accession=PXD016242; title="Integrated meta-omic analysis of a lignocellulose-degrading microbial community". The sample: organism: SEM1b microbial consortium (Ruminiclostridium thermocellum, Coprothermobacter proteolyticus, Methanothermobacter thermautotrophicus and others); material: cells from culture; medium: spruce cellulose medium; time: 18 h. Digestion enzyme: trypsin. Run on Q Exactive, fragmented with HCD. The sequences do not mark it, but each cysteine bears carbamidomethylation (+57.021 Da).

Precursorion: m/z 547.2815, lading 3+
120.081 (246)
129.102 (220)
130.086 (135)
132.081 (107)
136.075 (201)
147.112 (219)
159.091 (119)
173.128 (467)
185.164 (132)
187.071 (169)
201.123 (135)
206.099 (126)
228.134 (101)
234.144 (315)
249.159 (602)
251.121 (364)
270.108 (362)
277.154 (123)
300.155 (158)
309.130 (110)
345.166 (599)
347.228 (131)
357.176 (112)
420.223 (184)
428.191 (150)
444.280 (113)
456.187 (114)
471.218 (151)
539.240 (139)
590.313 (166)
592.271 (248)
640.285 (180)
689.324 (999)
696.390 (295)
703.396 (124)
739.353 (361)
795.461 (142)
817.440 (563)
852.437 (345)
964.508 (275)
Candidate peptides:
* SIGNHMVLVPGDWSK | 99%
Theoretical neutral mass: 1638.8188 Da
Precursor error: +2.4 ppm
Backbone bonds with an ion: 9 of 14
Measured neutral mass: 1638.823 Da
Stretches of unproven order: S1-I2, G3-M6, G11-D12
Interpreted peaks: 147.112: y1+; 234.144: y2+; 420.223: y3+; 592.271: y5+; 689.324: y6+; 345.166: y6++; 201.123: b2+; 640.285: b6+; 739.353: b7+; 852.437: b8+; 129.102: y1-H2O+; 130.086: y1-NH3+; 173.128: a2+; 270.108: internal-PGD; 309.130: internal-GNH; 456.187: internal-PGDW; 159.091: immonium W
Likely also present: MFNLNEISK, 2+, precursor 548.28. Ions: 347.228: y3+; 590.313: y5+; 703.396: y6+; 817.440: y7+; 964.508: y8+